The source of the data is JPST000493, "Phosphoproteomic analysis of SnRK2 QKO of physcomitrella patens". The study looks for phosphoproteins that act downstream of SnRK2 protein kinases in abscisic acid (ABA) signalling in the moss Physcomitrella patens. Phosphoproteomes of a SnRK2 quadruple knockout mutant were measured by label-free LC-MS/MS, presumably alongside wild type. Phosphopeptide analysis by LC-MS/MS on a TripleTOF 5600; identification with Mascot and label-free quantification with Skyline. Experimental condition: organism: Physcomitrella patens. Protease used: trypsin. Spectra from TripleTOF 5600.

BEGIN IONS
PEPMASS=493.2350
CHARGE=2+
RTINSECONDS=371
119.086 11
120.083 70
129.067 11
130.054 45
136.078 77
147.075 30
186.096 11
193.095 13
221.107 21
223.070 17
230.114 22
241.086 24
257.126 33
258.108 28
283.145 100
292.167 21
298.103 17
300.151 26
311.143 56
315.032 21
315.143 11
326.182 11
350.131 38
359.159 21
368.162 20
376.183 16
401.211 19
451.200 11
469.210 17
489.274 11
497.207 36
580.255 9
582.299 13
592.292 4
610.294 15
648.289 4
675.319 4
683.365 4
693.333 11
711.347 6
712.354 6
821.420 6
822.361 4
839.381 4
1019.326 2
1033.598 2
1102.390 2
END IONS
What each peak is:
- 120.083: Imm-F
- 129.067: y1-H2O
- 136.078: Imm-Y
- 147.075: y1
- 230.114: internal TQ
- 257.126: y2-H2O
- 258.108: y2-NH3
- 283.145: a2
- 311.143: b2
- 359.159: y3-NH3
- 368.162: b3
- 376.183: y3
- 469.210: a4
- 489.274: y4
- 497.207: b4
- 582.299: a5
- 610.294: b5
- 675.319: y6
- 693.333: b6-H2O
- 711.347: b6
- 822.361: b7-NH3
- 839.381: b7
Proposed peptide: FYGEITQQ
Est. probability: 99%
Other candidates: none
Mods: none; Theoretical neutral mass: 984.4553 Da; Cleavages seen: 6 of 7; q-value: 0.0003; Neutral mass: 984.455 Da; Peptide ends: one end was not made by the enzyme; Residues whose order the peaks leave open: F1-Y2